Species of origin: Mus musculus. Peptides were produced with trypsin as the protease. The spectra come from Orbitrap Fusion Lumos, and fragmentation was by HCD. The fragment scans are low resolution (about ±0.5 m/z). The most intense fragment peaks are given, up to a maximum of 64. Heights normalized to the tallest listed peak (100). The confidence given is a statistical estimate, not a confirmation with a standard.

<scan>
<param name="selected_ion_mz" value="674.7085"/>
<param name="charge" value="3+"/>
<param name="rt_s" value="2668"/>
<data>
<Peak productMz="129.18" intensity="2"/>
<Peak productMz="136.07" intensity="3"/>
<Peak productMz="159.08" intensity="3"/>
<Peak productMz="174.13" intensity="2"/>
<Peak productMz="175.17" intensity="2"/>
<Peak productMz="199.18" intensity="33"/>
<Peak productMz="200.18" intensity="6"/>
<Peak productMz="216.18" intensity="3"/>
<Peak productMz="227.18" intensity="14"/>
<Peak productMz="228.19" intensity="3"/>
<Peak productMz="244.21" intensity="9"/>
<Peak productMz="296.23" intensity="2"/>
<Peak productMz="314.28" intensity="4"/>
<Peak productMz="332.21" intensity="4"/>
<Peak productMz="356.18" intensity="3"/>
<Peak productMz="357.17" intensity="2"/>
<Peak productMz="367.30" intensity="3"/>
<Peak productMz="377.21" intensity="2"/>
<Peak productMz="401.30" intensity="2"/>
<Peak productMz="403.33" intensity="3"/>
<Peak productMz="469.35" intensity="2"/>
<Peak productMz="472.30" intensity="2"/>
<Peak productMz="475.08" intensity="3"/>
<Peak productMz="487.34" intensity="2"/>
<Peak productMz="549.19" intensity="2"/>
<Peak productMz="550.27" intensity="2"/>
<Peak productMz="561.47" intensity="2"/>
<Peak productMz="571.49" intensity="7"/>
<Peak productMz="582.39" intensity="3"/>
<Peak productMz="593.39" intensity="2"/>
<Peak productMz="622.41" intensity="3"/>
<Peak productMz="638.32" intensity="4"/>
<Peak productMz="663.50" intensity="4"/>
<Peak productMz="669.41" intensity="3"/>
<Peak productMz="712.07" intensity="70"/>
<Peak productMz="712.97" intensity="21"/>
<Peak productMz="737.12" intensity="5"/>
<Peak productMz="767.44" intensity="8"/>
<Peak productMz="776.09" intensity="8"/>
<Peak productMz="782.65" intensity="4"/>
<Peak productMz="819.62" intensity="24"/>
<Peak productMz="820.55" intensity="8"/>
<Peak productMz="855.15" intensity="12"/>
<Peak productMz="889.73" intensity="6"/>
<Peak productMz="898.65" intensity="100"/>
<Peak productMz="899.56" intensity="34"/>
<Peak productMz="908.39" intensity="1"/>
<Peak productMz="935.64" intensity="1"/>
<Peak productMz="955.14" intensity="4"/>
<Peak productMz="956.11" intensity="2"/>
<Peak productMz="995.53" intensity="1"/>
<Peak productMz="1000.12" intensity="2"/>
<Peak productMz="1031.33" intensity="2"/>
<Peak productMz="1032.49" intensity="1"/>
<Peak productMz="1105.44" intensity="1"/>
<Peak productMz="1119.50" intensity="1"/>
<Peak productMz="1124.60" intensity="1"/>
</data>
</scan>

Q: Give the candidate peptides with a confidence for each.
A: LISASQPALPQDGAQTLRR (99%)

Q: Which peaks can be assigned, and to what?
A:
898.65 → y17^2
712.07 → y13^2
199.18 → a2
819.62 → y15^2
227.18 → b2
855.15 → y16^2
776.09 → y14^2
571.49 → y10^2
663.50 → y12^2
955.14 → y18^2
475.08 → y13^3
367.30 → b4-H2O
582.39 → b6-H2O
296.23 → b3-H2O
401.30 → y7^2

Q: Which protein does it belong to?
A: Potassium/sodium hyperpolarization-activated cyclic nucleotide-gated channel 4 (Hcn4, O70507), residues 1085 to 1103.

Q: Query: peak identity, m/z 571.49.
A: The peak at m/z 571.49 is the ion y10^2, which here means the last 10 residues (PQDGAQTLRR), charge 2+.

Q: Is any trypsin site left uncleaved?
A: 1 left uncut: after R18.